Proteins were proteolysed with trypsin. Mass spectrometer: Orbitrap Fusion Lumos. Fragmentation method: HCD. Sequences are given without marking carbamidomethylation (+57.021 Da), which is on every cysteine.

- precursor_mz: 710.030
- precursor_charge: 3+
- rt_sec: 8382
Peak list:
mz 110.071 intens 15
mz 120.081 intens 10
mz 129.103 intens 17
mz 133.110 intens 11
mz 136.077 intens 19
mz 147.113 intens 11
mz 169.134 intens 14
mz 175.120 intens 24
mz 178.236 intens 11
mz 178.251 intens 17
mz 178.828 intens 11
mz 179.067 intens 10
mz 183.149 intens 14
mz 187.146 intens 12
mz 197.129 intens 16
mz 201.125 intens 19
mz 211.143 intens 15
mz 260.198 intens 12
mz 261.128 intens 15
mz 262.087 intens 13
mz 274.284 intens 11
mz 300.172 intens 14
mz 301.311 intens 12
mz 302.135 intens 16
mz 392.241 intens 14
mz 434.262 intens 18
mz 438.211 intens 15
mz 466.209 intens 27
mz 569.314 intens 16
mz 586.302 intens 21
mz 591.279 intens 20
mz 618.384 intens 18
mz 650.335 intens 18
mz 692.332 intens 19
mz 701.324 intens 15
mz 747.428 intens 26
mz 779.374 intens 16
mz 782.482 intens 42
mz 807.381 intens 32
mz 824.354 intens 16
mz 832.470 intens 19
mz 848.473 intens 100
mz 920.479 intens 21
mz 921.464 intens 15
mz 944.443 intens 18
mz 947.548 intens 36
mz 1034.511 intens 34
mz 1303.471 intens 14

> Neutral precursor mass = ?
First m/z − 1.00728, then × 3: 2127.068 Da.

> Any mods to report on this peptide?
Yes: oxidation on M11.

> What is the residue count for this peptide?
Residue count: 20.

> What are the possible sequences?
ADAAHPPFINM[Oxidation]VTEAISSIK
Chance of being right: 99%

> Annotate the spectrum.
mz,ion
110.071,imm. H
120.081,imm. F
129.103,y1-H2O
147.113,y1
201.125,int(VT)
260.198,y2
262.087,int(NM[Oxidation])
302.135,int(TEA)
434.262,y4
438.211,a5
466.209,b5
569.314,int(PPFIN)
591.279,b11(2+)
618.384,y6
747.428,y7
807.381,b8
848.473,y8
947.548,y9
1034.511,b10

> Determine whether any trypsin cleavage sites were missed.
The peptide contains none.

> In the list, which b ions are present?
b5, b8, b10 and b11.

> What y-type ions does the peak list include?
y1, y2, y4, y6, y7, y8 and y9.